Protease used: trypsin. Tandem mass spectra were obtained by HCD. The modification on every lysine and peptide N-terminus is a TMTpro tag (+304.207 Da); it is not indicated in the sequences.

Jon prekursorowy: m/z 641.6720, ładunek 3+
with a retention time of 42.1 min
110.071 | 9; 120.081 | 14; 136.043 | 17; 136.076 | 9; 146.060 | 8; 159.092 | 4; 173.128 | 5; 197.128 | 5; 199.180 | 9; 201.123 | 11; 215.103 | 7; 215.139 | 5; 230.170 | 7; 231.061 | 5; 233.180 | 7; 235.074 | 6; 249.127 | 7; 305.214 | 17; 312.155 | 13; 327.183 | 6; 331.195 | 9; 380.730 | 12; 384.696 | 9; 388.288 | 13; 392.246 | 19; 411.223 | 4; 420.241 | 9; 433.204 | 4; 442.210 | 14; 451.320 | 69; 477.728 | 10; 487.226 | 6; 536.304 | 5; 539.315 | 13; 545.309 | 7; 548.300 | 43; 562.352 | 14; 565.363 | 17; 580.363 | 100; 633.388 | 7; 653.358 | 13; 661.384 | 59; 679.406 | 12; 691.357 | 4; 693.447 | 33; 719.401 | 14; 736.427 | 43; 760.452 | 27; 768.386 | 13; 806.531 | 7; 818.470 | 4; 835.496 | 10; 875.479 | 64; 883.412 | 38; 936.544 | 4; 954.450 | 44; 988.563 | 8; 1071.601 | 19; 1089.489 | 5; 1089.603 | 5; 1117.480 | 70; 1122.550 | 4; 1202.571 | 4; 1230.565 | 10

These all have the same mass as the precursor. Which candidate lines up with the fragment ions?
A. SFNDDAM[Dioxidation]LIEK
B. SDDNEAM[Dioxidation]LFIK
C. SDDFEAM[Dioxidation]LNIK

SFNDDAM[Dioxidation]LIEK, option A. Matched b and y ions: 12 for A, 2 for B and 2 for C.

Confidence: 90%
Peak assignments:
120.081: immonium F
231.061: internal DD
235.074: internal AM[Dioxidation]
305.214: intact tag
392.246: b1+
451.320: y1+
539.315: b2+
562.352: y2-H2O+
580.363: y2+
653.358: b3+
693.447: y3+
768.386: b4+
806.531: y4+
883.412: b5+
954.450: b6+
1089.489: a7+
1117.480: b7+
1202.571: a8+
1230.565: b8+